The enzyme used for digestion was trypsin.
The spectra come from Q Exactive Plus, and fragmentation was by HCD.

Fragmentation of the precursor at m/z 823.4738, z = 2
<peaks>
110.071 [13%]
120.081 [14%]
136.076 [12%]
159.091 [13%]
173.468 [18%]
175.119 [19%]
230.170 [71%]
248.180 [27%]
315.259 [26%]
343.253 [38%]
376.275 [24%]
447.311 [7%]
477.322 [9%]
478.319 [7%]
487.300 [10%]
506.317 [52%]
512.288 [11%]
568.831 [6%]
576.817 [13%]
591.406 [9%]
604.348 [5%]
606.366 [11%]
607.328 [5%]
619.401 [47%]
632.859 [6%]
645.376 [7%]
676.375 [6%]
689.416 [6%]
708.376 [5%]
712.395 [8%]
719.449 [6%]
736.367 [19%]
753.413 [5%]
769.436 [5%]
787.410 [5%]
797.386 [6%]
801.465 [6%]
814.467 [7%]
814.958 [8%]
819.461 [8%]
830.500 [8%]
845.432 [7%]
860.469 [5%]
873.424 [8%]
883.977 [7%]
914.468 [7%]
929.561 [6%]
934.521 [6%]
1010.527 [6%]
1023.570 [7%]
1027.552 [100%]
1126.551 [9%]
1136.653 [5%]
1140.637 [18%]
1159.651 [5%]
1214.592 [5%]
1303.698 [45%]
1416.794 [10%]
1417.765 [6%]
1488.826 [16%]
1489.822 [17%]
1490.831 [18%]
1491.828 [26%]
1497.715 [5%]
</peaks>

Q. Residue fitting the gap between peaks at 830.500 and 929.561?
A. The difference is 99.061, which corresponds to valine (V), residue mass 99.068.

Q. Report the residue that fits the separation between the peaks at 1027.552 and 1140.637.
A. The spacing comes out at 113.085. That corresponds to leucine or isoleucine (L/I), residue mass 113.084.

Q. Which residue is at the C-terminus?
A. R (arginine).

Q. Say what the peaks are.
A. 175.119 = y(1), 487.300 = y(4), 1027.552 = y(9), 1140.637 = y(10), 1303.698 = y(11), 343.253 = b(1), 506.317 = b(2), 619.401 = b(3), 830.500 = b(5), 929.561 = b(6), 1159.651 = b(8), 1010.527 = y(9)-NH3, 315.259 = a(1), 478.319 = a(2), 591.406 = a(3), 814.467 = parent-H2O++, 814.958 = parent-NH3++, 136.076 = imm. Y, 230.170 = intact tag

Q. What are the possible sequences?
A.
* (+229.16)-IYIPNVTEQIAR (confidence 0.99)